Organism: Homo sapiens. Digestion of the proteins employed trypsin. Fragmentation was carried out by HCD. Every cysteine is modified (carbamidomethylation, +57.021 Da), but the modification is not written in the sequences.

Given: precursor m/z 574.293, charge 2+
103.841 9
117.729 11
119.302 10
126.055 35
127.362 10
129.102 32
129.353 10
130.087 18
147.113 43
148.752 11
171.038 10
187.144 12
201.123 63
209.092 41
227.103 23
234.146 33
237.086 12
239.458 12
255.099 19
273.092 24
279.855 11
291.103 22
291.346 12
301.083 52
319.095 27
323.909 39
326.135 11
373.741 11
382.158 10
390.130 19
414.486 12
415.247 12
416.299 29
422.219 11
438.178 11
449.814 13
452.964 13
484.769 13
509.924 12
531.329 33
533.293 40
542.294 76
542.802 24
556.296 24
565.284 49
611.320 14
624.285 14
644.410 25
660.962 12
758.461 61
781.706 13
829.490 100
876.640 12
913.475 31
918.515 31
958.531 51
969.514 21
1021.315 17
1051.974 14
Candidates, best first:
#1 (+42.01)-M(+15.99)EANIDRIK: high
Mods: acetylation on the N-terminus and oxidation on M1
Explained intensity: 47%
Bonds covered: 7 of 8
Protein: Guanine nucleotide-binding protein G(I)/G(S)/G(O) subunit gamma-2 (GNG2, P59768)
Residues: 21-29
Organism: Homo sapiens
Annotated peaks:
- 129.10: y1-18
- 130.09: y1-17
- 147.11: y1
- 255.10: b2-64
- 291.10: a2
- 301.08: b2-18
- 319.10: b2
- 326.14: b3-64
- 390.13: b3
- 415.25: y7(2+)
- 416.30: y3
- 531.33: y4
- 542.29: precursor-64(2+)
- 565.28: precursor-18(2+)
- 644.41: y5
- 758.46: y6
- 829.49: y7
- 958.53: y8